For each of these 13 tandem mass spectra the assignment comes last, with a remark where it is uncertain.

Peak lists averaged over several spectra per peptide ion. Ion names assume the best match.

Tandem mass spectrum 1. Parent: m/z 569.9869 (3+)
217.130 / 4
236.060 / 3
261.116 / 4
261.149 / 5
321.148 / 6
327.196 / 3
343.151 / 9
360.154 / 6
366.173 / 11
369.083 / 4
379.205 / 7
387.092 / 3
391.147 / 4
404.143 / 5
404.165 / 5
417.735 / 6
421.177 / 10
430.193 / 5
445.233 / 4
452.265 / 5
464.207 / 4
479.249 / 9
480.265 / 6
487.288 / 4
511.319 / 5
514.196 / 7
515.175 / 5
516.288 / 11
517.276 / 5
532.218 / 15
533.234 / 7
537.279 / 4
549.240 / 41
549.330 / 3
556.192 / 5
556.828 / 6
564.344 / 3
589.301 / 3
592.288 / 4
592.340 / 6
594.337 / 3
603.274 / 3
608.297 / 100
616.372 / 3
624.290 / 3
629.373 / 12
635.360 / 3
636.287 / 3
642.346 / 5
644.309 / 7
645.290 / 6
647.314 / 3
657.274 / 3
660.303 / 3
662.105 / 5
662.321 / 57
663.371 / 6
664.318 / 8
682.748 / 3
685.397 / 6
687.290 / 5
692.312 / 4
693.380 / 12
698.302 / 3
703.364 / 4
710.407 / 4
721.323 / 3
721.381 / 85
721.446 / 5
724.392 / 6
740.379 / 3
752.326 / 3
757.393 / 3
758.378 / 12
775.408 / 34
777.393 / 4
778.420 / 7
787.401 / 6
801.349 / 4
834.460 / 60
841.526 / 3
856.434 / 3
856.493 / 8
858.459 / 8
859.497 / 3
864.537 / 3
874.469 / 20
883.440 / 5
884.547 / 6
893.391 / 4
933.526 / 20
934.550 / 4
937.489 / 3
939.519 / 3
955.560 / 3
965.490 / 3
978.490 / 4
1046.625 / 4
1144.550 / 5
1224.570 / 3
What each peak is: {"366.173": "b3", "417.735": "b7 2+", "421.177": "y3", "479.249": "b4", "532.218": "y4-NH3", "549.240": "y4", "608.297": "b5", "645.290": "y5-NH3", "662.321": "y5", "663.371": "y11-NH3 2+", "693.380": "a6", "703.364": "b6-H2O", "721.381": "b6", "758.378": "y6-NH3", "775.408": "y6", "834.460": "b7", "874.469": "y7", "933.526": "b8", "1046.625": "b9"}
Assignment: DHILEILVLLQNC(+57.02)K - secure, 99%

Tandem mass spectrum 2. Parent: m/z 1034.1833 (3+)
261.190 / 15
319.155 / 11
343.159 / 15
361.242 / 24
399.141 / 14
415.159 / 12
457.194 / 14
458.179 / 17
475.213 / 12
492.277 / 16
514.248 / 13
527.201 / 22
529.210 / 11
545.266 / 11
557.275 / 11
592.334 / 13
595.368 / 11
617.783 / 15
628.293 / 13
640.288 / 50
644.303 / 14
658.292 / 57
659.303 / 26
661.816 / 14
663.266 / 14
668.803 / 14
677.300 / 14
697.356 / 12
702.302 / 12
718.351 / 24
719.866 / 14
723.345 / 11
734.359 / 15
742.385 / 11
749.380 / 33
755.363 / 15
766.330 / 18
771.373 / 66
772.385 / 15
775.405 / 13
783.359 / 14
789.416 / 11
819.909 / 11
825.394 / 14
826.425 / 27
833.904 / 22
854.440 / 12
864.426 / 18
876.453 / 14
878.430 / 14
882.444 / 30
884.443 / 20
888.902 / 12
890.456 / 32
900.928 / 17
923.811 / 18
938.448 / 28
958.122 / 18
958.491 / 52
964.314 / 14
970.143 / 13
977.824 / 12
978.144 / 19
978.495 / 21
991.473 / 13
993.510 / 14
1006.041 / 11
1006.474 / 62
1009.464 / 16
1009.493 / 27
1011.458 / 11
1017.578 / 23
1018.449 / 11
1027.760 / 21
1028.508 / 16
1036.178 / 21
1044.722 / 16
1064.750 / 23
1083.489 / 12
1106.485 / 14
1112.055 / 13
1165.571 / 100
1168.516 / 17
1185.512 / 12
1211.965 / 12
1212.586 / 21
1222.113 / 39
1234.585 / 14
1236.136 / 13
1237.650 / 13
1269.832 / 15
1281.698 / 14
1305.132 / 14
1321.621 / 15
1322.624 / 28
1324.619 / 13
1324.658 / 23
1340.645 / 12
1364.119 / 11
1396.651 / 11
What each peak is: {"343.159": "b3", "361.242": "y3", "458.179": "b4", "475.213": "int. EMTL", "492.277": "y4", "527.201": "b5-H2O", "595.368": "int. PALSLI", "617.783": "y10 2+", "640.288": "b6-H2O", "658.292": "b6", "659.303": "b6 isotope", "749.380": "y6", "771.373": "b7", "772.385": "b7 isotope", "878.430": "y7", "958.122": "y26 3+", "958.491": "y17 2+", "1006.474": "y8", "1028.508": "precursor-NH3 3+", "1165.571": "y21 2+", "1168.516": "b11-NH3", "1185.512": "b11", "1222.113": "y22 2+", "1234.585": "y10", "1321.621": "y11"}
Assignment: DINDSIIN(+0.98)GNQPALSLISDLQEQEMTLK - uncertain, 60%; else DINDSIINGN(+0.98)QPALSLISDLQEQEMTLK - outside chance, 20%; else DINDSIINGNQ(+0.98)PALSLISDLQEQEMTLK - outside chance, 10%
The site of the modification is ambiguous.

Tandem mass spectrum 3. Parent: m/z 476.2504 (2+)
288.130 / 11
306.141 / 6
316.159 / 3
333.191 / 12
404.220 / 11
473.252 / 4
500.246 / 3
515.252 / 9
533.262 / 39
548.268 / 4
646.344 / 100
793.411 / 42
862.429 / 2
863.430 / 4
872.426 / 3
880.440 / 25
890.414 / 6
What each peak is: {"288.130": "b3-H2O", "306.141": "b3", "316.159": "y2-NH3", "333.191": "y2", "404.220": "y3", "500.246": "int. LEAW", "515.252": "y4-H2O", "533.262": "y4", "548.268": "b5", "646.344": "y5", "793.411": "y6", "862.429": "y7-H2O", "863.430": "y7-NH3", "880.440": "y7"}
Assignment: ASFLEAWK - secure, 99%

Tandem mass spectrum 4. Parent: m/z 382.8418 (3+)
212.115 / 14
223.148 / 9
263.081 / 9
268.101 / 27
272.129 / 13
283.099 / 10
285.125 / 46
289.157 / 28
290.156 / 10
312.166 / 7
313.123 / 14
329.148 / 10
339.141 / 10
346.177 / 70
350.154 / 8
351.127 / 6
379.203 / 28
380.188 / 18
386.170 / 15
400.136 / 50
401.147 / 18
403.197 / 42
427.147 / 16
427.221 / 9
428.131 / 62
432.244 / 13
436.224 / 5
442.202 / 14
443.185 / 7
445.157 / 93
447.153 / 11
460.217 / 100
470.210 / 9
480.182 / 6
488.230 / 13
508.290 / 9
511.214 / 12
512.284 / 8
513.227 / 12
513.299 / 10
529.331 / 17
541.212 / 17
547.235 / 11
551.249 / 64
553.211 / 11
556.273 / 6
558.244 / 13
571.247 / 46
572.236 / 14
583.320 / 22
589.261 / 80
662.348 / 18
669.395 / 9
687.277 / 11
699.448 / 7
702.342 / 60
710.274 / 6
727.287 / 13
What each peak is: {"272.129": "y3-NH3", "285.125": "int. FH", "289.157": "y3", "290.156": "y3 isotope", "329.148": "y4-NH3", "346.177": "y4", "380.188": "int. HLE", "386.170": "y5-NH3", "403.197": "y5", "427.147": "b3-H2O", "443.185": "y6-NH3", "445.157": "b3", "460.217": "y6", "558.244": "b4", "571.247": "y7-H2O", "572.236": "y7-NH3", "589.261": "y7", "687.277": "b5", "702.342": "y8"}
Assignment: C(+57.02)FHLEGGGGGR - secure, 99%

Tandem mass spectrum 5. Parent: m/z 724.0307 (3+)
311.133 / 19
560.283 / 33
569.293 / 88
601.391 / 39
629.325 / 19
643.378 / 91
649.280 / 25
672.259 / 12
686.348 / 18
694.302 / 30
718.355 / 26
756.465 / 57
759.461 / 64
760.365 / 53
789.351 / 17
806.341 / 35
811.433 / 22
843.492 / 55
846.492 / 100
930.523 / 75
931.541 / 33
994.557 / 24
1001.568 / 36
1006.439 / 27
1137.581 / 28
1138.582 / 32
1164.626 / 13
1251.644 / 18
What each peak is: {"311.133": "b4-H2O", "643.378": "y5", "718.355": "precursor-NH3 3+", "756.465": "y6", "806.341": "b9", "843.492": "y7", "930.523": "y8", "931.541": "y8 isotope", "1001.568": "y9", "1006.439": "b11", "1164.626": "y10"}
Assignment: AEGADAGYASLYASSLVQQLR - probable, 90%

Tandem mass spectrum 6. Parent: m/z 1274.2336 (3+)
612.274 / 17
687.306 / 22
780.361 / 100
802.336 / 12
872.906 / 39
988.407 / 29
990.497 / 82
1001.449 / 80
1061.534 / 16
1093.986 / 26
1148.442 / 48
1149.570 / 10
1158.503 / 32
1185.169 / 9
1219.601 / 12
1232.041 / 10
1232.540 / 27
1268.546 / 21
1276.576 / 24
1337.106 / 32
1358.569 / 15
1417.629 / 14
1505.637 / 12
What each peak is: {"612.274": "y5", "687.306": "b7", "780.361": "y7", "802.336": "b8", "872.906": "y17 2+", "988.407": "b9", "990.497": "y9", "1001.449": "y19 2+", "1061.534": "y10", "1093.986": "y21 2+", "1148.442": "b10", "1158.503": "y22 2+", "1219.601": "y12", "1232.041": "y23 2+", "1232.540": "y23 2+ isotope", "1268.546": "precursor-NH3 3+", "1337.106": "y25 2+", "1358.569": "b12", "1505.637": "b13"}
Assignment: ASLPC(+57.02)ASDWC(+57.02)PLFEGQPC(+57.02)PANQDASAPLPAC(+57.02)AFSK - probable, 90%

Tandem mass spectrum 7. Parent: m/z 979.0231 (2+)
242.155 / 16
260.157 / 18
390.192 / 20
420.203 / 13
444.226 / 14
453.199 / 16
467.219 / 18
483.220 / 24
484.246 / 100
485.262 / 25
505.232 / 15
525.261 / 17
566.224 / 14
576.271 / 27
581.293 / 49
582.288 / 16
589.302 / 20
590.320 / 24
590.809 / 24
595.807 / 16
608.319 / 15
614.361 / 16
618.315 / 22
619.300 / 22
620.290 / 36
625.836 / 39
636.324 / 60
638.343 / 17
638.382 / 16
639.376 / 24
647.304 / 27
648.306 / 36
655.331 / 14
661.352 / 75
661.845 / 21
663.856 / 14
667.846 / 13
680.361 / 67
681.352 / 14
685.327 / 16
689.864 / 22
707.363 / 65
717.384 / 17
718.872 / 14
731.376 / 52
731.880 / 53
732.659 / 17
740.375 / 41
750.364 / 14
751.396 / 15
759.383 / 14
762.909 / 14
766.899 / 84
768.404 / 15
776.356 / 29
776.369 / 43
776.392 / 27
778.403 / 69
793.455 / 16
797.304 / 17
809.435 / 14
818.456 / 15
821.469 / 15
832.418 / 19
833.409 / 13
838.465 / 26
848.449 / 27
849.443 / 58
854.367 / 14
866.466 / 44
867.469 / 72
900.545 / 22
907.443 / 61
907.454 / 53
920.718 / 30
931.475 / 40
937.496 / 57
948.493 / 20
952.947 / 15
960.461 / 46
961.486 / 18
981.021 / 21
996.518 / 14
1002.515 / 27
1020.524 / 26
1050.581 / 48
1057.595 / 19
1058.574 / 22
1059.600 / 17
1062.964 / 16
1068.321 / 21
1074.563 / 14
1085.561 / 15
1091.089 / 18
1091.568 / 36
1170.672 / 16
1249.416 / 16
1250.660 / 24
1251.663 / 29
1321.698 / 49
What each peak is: {"260.157": "y2", "390.192": "y3-NH3", "467.219": "b5-NH3", "484.246": "b5", "581.293": "b6", "582.288": "b6 isotope", "618.315": "y6-H2O", "619.300": "y6-NH3", "636.324": "y6", "680.361": "b7", "707.363": "y7", "750.364": "b8-NH3", "778.403": "y8", "838.465": "a9", "848.449": "b9-H2O", "849.443": "b9-NH3", "866.466": "b9", "907.454": "y9", "937.496": "b10", "1002.515": "y10-H2O", "1020.524": "y10", "1050.581": "b11", "1091.568": "y11", "1250.660": "b13", "1251.663": "b13 isotope", "1321.698": "b14"}
Assignment: AVANQPVSVAIEAAGTAFQL - secure, 99%

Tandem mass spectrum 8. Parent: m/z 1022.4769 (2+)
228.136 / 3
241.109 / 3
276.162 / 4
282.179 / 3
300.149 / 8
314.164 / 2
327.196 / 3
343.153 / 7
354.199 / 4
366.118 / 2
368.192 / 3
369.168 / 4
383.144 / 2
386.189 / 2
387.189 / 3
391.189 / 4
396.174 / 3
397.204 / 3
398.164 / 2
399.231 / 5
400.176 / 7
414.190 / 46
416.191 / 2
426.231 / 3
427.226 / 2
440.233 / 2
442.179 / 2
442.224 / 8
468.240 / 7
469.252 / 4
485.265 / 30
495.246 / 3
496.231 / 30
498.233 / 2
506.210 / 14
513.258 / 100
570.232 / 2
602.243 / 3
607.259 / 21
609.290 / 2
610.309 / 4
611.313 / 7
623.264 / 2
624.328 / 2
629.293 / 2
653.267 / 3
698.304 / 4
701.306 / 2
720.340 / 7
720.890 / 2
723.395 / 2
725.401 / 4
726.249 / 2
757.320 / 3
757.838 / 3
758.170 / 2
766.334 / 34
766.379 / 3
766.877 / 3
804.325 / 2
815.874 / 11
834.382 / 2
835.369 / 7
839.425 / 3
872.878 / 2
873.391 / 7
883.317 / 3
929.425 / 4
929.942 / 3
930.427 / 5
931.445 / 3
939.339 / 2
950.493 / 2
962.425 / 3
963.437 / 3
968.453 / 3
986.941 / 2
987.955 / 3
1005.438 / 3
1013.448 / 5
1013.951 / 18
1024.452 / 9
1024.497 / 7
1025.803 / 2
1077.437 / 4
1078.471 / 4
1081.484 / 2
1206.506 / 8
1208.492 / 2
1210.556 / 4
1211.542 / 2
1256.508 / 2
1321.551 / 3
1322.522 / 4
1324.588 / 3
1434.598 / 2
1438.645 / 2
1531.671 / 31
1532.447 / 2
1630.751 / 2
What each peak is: {"276.162": "y2", "300.149": "b3", "327.196": "int. LNV", "343.153": "int. DLN", "391.189": "y3", "396.174": "b4-H2O", "414.190": "b4", "442.224": "int. DLNV", "485.265": "a5", "495.246": "b5-H2O", "496.231": "b5-NH3", "506.210": "y4", "513.258": "b5", "607.259": "y5", "610.309": "b6", "720.340": "y6", "723.395": "b7", "757.320": "y13-H2O 2+", "757.838": "y13-NH3 2+", "766.334": "y13 2+", "815.874": "y14 2+", "835.369": "y7", "872.878": "y15 2+", "929.425": "y16 2+", "929.942": "y16 2+ isotope", "963.437": "y8", "986.941": "y17 2+", "1013.448": "precursor-H2O 2+", "1013.951": "precursor-NH3 2+", "1077.437": "y9", "1081.484": "b10", "1206.506": "y10", "1321.551": "y11", "1324.588": "b12", "1434.598": "y12", "1531.671": "y13", "1630.751": "y14"}
Assignment: ADLNVPLDENQN(+0.98)ITDDTR - favoured, 65%; else ADLNVPLDEN(+0.98)QNITDDTR - outside chance, 15%; else ADLNVPLDENQ(+0.98)NITDDTR - outside chance, 15%
The site of the modification is ambiguous.

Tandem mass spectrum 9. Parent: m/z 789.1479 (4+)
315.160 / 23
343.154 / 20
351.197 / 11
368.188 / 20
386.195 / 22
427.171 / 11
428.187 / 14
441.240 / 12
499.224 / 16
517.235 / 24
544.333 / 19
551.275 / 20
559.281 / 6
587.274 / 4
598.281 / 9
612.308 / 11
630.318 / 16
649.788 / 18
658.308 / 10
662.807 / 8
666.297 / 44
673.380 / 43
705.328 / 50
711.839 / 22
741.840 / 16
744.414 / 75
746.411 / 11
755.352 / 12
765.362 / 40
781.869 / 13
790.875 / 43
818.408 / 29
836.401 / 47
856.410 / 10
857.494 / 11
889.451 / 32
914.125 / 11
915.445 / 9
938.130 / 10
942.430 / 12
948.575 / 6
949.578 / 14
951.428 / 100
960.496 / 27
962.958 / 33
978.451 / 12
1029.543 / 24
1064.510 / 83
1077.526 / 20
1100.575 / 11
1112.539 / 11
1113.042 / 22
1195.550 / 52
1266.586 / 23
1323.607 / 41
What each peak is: {"315.160": "a4", "343.154": "b4", "427.171": "int. APEE", "544.333": "y5", "673.380": "y6", "744.414": "y7", "781.869": "b15-H2O 2+", "790.875": "b15 2+", "857.494": "y8", "914.125": "y26 3+", "1029.543": "y10", "1077.526": "y21-H2O 2+", "1100.575": "y11"}
Assignment: DAGVAPEEVNYINAHATSTLAGDLAEVNAIK - probable, 90%

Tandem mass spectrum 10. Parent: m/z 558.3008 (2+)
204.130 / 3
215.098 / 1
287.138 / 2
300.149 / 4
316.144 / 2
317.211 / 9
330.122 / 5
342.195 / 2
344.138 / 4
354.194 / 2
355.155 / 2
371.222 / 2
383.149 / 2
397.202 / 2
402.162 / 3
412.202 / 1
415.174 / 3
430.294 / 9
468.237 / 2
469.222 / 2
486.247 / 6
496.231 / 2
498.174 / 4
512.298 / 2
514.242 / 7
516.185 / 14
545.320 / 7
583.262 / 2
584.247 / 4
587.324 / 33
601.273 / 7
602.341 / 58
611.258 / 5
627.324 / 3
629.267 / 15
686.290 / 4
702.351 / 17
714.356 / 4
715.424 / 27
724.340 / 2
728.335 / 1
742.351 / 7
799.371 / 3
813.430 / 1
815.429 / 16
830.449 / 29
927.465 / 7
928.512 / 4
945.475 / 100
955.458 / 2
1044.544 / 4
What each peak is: {"204.130": "y2", "215.098": "int. VD", "317.211": "y3", "330.122": "int. VDD", "342.195": "int. DLL", "344.138": "int. DDI", "383.149": "b4-H2O", "430.294": "y4", "486.247": "a5", "496.231": "b5-H2O", "514.242": "b5", "545.320": "y5", "602.341": "y6", "686.290": "b7", "715.424": "y7", "799.371": "b8", "813.430": "y8-NH3", "830.449": "y8", "927.465": "y9-H2O", "945.475": "y9", "1044.544": "y10"}
Assignment: AVDDIGDLLGK - secure, 99%

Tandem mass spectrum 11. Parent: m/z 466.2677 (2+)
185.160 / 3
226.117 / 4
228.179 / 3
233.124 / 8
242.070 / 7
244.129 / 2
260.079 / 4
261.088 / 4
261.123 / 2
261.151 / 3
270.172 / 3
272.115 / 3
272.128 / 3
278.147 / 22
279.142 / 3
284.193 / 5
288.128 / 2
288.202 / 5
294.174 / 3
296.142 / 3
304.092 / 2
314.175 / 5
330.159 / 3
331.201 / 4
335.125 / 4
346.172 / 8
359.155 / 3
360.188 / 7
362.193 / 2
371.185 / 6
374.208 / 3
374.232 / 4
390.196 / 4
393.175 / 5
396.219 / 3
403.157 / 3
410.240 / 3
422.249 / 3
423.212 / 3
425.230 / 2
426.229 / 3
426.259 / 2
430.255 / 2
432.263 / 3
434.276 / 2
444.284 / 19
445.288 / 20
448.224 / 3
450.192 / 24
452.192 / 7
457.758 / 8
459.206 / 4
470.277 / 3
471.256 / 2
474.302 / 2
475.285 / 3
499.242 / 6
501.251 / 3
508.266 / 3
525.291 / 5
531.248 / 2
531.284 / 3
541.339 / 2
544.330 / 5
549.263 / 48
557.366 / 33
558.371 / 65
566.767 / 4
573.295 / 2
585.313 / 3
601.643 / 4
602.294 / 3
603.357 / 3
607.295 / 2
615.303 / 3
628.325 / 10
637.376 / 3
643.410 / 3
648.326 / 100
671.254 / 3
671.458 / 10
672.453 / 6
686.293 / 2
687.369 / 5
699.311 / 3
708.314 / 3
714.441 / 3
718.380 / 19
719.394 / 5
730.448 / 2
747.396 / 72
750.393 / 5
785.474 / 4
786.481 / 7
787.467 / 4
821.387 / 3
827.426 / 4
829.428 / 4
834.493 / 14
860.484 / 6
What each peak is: {"261.123": "y2-NH3", "272.115": "int. VGD", "278.147": "y2", "284.193": "b3", "304.092": "int. GDM", "371.185": "int. VVGD", "374.208": "y7 2+", "393.175": "y3", "403.157": "int. VGDM", "450.192": "y4", "457.758": "precursor-NH3 2+", "531.248": "y5-H2O", "549.263": "y5", "648.326": "y6", "747.396": "y7", "860.484": "y8"}
Assignment: AIVVVGDMK - secure, 99%

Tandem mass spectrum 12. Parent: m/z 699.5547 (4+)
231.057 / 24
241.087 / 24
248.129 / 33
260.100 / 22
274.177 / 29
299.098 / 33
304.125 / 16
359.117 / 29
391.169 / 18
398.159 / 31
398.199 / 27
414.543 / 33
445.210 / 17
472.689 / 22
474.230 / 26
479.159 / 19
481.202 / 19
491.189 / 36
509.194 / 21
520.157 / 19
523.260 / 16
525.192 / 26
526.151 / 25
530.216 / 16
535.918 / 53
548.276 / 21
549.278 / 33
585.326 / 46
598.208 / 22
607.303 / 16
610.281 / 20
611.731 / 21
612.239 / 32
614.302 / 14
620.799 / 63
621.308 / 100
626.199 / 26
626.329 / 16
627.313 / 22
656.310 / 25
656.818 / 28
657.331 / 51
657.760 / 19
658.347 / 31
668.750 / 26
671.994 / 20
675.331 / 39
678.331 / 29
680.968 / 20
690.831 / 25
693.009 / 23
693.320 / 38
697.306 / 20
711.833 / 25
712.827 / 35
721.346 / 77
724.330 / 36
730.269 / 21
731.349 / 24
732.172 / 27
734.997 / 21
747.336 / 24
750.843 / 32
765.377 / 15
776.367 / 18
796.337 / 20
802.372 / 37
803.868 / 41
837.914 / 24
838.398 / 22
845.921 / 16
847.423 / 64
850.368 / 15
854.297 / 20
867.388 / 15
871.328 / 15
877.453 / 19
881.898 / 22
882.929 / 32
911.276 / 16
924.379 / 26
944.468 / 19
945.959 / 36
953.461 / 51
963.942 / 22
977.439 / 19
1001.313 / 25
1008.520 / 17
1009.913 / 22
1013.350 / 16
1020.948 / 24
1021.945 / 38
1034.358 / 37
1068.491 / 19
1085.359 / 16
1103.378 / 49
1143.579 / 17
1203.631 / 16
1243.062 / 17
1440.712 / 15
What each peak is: {"231.057": "b2", "274.177": "y2", "359.117": "b3", "610.281": "y5-NH3", "620.799": "y10 2+", "627.313": "y5", "656.310": "y11 2+", "656.818": "y11 2+ isotope", "711.833": "y12-H2O 2+", "734.997": "y18 3+", "747.336": "y6-NH3", "802.372": "y13 2+", "837.914": "y14 2+", "854.297": "b7-NH3", "871.328": "b7", "1034.358": "b8", "1103.378": "b9-H2O", "1143.579": "y9", "1440.712": "y12"}
Assignment: DDQFSYDYSAYEAPIEHHHSEVR - secure, 99%

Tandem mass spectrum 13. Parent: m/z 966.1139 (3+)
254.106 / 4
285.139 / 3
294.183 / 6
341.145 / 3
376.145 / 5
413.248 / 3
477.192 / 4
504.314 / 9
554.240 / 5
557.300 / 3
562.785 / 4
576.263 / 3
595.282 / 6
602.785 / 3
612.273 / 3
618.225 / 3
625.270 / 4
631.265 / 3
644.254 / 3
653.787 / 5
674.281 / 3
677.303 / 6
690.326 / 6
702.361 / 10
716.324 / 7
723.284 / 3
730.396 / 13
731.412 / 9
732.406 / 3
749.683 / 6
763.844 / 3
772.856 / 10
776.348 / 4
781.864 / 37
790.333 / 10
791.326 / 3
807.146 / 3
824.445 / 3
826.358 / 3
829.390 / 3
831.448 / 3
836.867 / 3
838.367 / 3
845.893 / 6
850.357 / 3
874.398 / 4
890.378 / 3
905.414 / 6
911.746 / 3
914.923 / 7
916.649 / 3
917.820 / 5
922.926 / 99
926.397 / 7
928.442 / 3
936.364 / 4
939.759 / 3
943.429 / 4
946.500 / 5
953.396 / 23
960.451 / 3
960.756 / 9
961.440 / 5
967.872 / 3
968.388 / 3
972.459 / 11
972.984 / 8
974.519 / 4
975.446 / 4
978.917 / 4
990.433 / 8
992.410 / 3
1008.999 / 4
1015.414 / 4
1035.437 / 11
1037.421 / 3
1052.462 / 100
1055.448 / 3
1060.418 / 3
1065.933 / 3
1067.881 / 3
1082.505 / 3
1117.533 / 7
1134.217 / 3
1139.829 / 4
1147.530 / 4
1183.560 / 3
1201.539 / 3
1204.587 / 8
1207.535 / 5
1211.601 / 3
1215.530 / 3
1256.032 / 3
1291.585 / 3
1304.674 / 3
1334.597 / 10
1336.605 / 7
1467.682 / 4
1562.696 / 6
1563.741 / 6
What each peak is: {"294.183": "y2", "376.145": "b3", "477.192": "b4", "504.314": "y4", "602.785": "y11 2+", "730.396": "y6", "731.412": "y6 isotope", "732.406": "y6 2nd isotope", "772.856": "y15-H2O 2+", "781.864": "y15 2+", "790.333": "b8", "791.326": "b8 isotope", "831.448": "y7", "836.867": "y16-H2O 2+", "845.893": "y16 2+", "874.398": "y17 2+", "922.926": "y18 2+", "928.442": "y8-H2O", "936.364": "b9-NH3", "946.500": "y8", "953.396": "b9", "960.451": "precursor-NH3 3+", "972.459": "y19 2+", "1035.437": "b10-NH3", "1052.462": "b10", "1117.533": "y10", "1201.539": "y24-H2O 2+", "1204.587": "y11", "1291.585": "y12", "1334.597": "b13", "1562.696": "y15"}
Assignment: DPYTGANAYVPGQPSSSSNGN(+0.98)TPEPIFK - uncertain, 50%; else DPYTGANAYVPGQPSSSSN(+0.98)GNTPEPIFK - uncertain, 50%
The site of the modification is ambiguous.

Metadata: Sample from Zea mays. Note that fragmentation was by CID.